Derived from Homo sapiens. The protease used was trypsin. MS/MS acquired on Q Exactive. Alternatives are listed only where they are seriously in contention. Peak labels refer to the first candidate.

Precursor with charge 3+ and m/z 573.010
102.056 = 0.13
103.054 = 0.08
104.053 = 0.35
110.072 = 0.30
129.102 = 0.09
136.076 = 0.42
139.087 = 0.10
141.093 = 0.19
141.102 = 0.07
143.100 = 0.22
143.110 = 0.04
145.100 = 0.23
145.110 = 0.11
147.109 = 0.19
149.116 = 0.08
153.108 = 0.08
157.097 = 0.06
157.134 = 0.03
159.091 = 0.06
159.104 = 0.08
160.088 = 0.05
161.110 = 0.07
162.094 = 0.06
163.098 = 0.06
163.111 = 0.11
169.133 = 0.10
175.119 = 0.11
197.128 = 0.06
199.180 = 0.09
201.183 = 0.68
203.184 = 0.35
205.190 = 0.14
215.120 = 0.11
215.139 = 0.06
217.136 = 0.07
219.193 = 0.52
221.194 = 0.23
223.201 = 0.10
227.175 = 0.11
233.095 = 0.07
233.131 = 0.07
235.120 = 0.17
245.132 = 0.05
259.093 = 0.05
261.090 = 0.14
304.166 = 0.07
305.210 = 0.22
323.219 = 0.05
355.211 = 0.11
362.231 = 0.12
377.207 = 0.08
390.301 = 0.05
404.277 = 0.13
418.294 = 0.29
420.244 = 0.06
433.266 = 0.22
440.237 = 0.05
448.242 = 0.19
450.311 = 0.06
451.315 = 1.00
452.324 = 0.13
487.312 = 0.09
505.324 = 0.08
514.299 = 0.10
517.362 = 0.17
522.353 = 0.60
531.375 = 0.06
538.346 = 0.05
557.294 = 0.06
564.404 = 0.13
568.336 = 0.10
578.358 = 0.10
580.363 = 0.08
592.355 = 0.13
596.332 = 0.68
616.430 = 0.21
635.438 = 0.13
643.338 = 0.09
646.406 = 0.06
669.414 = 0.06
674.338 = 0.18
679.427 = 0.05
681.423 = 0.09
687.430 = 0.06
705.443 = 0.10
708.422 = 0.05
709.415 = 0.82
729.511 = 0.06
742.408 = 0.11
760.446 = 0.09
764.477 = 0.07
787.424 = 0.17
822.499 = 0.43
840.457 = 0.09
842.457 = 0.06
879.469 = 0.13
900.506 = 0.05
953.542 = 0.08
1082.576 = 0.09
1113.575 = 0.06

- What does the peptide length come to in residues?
  Its length is 10 residues.

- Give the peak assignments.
  451.315 y1
709.415 b4
596.332 b3
522.353 y2
822.499 b5
136.076 Y immonium
104.053 M immonium
433.266 b2
305.210 cleaved tag
635.438 y3
102.056 E immonium
362.231 b1
568.336 a3
681.423 a4
1082.576 b7
953.542 b6
505.324 y2-NH3
764.477 y4

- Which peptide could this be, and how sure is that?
  (+304.21)-GAYLLMELAK(+304.21)
Match probability: 99%